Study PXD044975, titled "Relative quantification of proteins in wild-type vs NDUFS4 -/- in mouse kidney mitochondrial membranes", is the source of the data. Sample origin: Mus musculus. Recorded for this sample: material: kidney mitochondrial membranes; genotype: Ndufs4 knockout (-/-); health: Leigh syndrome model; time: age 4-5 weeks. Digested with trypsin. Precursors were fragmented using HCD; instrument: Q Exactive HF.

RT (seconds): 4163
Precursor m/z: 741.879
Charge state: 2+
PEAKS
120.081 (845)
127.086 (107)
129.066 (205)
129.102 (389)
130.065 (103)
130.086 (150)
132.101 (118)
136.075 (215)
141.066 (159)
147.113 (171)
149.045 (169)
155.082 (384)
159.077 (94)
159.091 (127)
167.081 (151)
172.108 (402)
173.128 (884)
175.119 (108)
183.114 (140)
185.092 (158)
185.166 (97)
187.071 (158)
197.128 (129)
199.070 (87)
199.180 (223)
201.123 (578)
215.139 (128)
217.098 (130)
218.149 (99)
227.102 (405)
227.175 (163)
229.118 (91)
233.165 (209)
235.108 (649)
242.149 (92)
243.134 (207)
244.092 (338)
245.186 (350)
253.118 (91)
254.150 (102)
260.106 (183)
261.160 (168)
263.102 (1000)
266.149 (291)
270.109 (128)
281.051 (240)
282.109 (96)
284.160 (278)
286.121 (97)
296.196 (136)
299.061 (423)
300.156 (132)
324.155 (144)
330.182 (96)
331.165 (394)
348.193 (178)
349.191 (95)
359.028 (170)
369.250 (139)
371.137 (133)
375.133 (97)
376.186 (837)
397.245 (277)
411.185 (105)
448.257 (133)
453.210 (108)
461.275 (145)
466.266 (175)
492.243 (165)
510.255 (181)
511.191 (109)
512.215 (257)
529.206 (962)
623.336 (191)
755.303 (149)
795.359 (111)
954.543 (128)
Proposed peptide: GADPGMPEPSVLSLL
P(correct): 70%
Observed mass: 1481.743 Da
Labelled peaks: 529.206 is b6, 245.186 is y2, 244.092 is b3, 129.066 is b2, 227.175 is y2-H2O, 755.303 is b8, 954.543 is y9, 132.101 is y1, 511.191 is b6-H2O